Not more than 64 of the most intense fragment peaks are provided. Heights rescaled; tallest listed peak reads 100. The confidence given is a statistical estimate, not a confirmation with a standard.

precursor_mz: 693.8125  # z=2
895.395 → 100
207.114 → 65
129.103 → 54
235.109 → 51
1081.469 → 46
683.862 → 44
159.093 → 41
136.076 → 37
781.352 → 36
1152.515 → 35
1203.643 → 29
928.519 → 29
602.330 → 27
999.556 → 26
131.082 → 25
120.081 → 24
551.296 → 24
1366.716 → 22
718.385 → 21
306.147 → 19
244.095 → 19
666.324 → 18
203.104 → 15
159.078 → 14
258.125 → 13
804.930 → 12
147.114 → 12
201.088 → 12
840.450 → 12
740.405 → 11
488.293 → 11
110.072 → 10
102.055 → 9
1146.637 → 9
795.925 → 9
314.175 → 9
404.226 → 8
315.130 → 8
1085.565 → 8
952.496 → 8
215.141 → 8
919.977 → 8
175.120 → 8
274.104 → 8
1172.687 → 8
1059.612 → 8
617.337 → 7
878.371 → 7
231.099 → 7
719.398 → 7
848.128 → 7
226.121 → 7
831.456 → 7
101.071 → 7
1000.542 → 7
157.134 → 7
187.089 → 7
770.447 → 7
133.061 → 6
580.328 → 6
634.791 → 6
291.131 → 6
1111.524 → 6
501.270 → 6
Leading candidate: SFAWNDDFSAAR (prob. 99%)
Elemental formula: C62H83N17O20
Monoisotopic mass: 1385.6000 Da
Error: +7.5 ppm
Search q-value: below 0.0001
Protein: Glycosyl transferase 2 protein (DEACI_0545, A0A8S0VW19)
Protein positions: 56-67
Organism: Acididesulfobacillus acetoxydans
Observed mass: 1385.610 Da
Fragment matches:
895.395 → 100 y8
207.114 → 65 a2
129.103 → 54 none
235.109 → 51 b2
1081.469 → 46 y9
683.862 → 44 none
159.093 → 41 Imm-W
136.076 → 37 none
781.352 → 36 y7
1152.515 → 35 y10
1203.643 → 29 none
928.519 → 29 none
602.330 → 27 none
999.556 → 26 none
131.082 → 25 none
120.081 → 24 Imm-F
551.296 → 24 y5
1366.716 → 22 none
718.385 → 21 none
306.147 → 19 b3
244.095 → 19 none
666.324 → 18 y6
203.104 → 15 none
159.078 → 14 none
258.125 → 13 internal AW
804.930 → 12 none
147.114 → 12 none
201.088 → 12 none
840.450 → 12 none
740.405 → 11 none
488.293 → 11 none
110.072 → 10 none
102.055 → 9 none
1146.637 → 9 none
795.925 → 9 none
314.175 → 9 none
404.226 → 8 y4
315.130 → 8 none
1085.565 → 8 none
952.496 → 8 none
215.141 → 8 none
919.977 → 8 none
175.120 → 8 y1
274.104 → 8 none
1172.687 → 8 none
1059.612 → 8 none
617.337 → 7 none
878.371 → 7 y8-NH3
231.099 → 7 none
719.398 → 7 none
848.128 → 7 none
226.121 → 7 none
831.456 → 7 none
101.071 → 7 none
1000.542 → 7 none
157.134 → 7 none
187.089 → 7 none
770.447 → 7 none
133.061 → 6 none
580.328 → 6 none
634.791 → 6 none
291.131 → 6 none
1111.524 → 6 none
501.270 → 6 none
Probable co-eluting peptide: SADQAEIYGFASALRPEQK, 3+, precursor 694.35. Ions: y1 147.114, b2 159.078, b3 274.104, y4 501.270, y10 1146.637, y12 1366.716

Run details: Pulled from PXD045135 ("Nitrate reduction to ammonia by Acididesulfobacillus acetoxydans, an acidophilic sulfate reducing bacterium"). Source species: Acididesulfobacillus acetoxydans. The sample: strain: DSM 29876; material: cells; medium: anoxic basal medium with glycerol and yeast extract; time: mid-exponential phase; treatment: sulfate as electron acceptor (20 mM sulfate). Cleaved with trypsin. The peptide ions were fragmented by HCD; the mass spectrometer was Orbitrap Exploris 480.